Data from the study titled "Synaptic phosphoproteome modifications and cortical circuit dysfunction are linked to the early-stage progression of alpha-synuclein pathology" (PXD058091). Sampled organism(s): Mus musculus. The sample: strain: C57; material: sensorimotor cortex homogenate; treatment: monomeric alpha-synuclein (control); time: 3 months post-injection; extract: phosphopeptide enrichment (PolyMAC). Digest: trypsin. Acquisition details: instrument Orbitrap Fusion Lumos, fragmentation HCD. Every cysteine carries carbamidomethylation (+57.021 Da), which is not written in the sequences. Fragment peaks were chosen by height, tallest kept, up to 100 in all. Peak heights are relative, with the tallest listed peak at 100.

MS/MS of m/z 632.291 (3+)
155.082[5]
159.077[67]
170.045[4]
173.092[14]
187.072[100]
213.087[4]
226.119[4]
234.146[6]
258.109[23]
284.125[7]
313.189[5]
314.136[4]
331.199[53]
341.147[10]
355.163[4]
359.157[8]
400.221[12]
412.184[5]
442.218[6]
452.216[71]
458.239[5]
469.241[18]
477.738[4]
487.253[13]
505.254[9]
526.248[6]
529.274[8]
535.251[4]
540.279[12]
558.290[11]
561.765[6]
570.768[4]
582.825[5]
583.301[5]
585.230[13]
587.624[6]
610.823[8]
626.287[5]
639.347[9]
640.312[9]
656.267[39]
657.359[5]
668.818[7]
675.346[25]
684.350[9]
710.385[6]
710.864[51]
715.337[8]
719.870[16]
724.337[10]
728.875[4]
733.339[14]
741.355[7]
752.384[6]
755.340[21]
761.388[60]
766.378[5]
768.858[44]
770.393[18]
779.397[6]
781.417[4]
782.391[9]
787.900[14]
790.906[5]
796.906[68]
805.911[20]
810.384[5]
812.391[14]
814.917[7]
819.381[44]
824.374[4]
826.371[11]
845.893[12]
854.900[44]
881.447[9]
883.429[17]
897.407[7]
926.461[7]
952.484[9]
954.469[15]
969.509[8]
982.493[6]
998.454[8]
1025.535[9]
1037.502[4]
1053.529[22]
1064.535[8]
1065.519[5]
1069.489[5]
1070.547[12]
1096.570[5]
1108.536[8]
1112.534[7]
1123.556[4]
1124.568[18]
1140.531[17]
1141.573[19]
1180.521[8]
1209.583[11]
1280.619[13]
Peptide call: GEATAERPGEAAVASS(+79.97)PSK
Confidence in the match: 0.95
PTMs: phosphorylation on S16 | Calculated mass: 1893.8470 Da | Explained intensity: 53% | Taxon: Mus musculus | Order not fixed by the main ion series: G1-E2, G9-E10, S15-S16, S18-K19
Annotation:
155.08  internal PG
159.08  a2
173.09  internal AT
187.07  b2
234.15  y2
258.11  b3
284.13  internal PGE
313.19  y3-H2O
331.20  y3
341.15  b4-H2O
355.16  internal PGEA
359.16  b4
400.22  y4-H3PO4
412.18  b5-H2O
458.24  internal TAER
487.25  y5-H3PO4
526.25  b11-H2O(2+)
535.25  b11(2+)
558.29  y6-H3PO4
561.77  b12-H2O(2+)
570.77  b12(2+)
585.23  y5
626.29  precursor-H2O(3+)
656.27  y6
657.36  y7-H3PO4
668.82  y13(2+)
684.35  y14-H3PO4(2+)
715.34  b7
719.87  y15-H3PO4(2+)
724.34  y14-H2O(2+)
733.34  y14(2+)
755.34  y7
768.86  y15(2+)
770.39  y16-H3PO4(2+)
805.91  y17-H3PO4(2+)
812.39  b8
819.38  y16(2+)
826.37  y8
845.89  y17-H2O(2+)
854.90  y17(2+)
897.41  y9
998.45  b10
1069.49  b11
1112.53  a12
1140.53  b12
1180.52  y12